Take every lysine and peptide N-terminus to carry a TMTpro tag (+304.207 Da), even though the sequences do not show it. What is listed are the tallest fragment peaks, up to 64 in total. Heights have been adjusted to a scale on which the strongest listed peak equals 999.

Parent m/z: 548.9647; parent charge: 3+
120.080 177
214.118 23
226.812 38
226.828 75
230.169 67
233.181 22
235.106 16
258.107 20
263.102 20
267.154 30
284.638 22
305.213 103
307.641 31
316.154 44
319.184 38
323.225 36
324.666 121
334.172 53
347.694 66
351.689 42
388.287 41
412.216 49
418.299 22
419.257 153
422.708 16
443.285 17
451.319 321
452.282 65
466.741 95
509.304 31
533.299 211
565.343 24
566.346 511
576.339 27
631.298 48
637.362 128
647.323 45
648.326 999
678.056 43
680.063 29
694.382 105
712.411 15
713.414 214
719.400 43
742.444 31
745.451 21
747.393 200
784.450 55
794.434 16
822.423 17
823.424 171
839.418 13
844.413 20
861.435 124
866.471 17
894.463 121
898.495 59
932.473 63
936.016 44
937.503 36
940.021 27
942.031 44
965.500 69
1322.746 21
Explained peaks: 451.319: y1 +K, 566.346: y2 +D, 713.414: y3 +F, 784.450: y4 +A, 898.495: y5 +N, 419.257: b1 +N, 533.299: b2 +N, 648.326: b3 +D, 747.393: b4 +V, 861.435: b5 +N, 932.473: b6 +A, 631.298: b3-NH3, 844.413: b5-NH3, 719.400: a4, 214.118: int VN, 235.106: int FD-CO, 263.102: int FD, 120.080: immonium F, 305.213: tag ion
Suggested sequence: NNDVNAFDK (99%)
Mods: only the fixed ones; Precursor mass error: -2.5 ppm; Matched intensity: 61%; Residues the ladder does not order: none

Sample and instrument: Digestion was done with trypsin. Instrument of acquisition: Orbitrap Fusion Lumos.